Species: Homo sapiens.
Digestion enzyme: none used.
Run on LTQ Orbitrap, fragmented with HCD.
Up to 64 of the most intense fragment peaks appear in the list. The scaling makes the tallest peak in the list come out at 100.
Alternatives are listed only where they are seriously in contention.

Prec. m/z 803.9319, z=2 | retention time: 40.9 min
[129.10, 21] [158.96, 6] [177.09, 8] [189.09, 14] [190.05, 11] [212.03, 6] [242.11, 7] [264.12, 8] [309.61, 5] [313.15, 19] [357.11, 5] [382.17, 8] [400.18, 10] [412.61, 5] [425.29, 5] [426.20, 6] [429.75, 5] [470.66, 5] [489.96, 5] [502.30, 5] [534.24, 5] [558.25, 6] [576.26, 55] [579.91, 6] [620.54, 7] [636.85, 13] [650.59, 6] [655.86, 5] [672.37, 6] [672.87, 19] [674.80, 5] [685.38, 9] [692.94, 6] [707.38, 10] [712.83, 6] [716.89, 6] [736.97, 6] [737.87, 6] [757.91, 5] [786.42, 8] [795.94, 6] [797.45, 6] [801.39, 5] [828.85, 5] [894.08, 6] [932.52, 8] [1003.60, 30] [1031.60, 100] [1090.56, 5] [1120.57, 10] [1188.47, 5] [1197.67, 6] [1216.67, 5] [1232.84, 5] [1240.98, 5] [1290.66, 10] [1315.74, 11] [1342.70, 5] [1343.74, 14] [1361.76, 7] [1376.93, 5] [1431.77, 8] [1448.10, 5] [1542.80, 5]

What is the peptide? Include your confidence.
TSKGLFRAAVPSGASTG (very strong)

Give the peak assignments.
1031.60	b10
576.26	y7
1003.60	a10
313.15	internal-PSGA
1343.74	b14
189.09	b2
636.85	b13++
1315.74	a14
400.18	internal-PSGAS
1120.57	y12
1290.66	y14
707.38	b15-NH3++
932.52	b9
177.09	y2
264.12	y3
242.11	internal-PSG
1197.67	b12-H2O
558.25	y7-H2O
672.37	b14++
757.91	b16-NH3++

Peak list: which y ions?
y2, y3, y7, y12 and y14.

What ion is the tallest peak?
m/z 1031.60 is due to b10, that is, the first 10 residues (TSKGLFRAAV), charge 1+.

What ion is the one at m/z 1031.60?
What appears at m/z 1031.60 is b10, namely the first 10 residues (TSKGLFRAAV), charge 1+.